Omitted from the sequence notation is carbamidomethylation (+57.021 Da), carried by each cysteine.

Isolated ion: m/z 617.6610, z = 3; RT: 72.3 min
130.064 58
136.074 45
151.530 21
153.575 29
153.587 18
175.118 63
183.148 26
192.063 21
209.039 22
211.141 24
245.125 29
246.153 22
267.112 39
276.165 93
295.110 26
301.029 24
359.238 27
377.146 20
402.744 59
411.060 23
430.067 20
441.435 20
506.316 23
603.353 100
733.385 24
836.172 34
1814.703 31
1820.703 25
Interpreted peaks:
y1 +R 175.118
y2 +A 246.153
y3 +L 359.238
y4 +F 506.316
y5 +P 603.353
Rank 1: GGLNLTHSEPLEPFLAR
Match probability: 90%
Lower-ranked matches: none
Modifications: none
Elemental formula: C83H131N23O25
Calculated monoisotopic mass: 1849.9686 Da
Precursor mass error: -4.0 ppm
Share of listed intensity explained: 24%
Cleavages seen: 5 of 16
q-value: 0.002
Protein match: Putative Oxidoreductase with FAD/NAD(P)-binding domain (NITMOv2_2036, A0A0K2GBY1)
Neutral mass: 1849.961 Da

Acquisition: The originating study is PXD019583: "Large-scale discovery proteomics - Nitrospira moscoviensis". Sample species: Nitrospira moscoviensis. Experimental condition: run type: fraction series; strain: M-1; genome: NZ_CP011801.1; material: cells; medium: NOB mineral salts medium with nitrite; setting: membrane bioreactor, steady state; extract: soluble protein fraction, high pH reversed-phase fractionated; fraction: high pH fraction 5. Proteolysis: trypsin. Instrument = Q Exactive.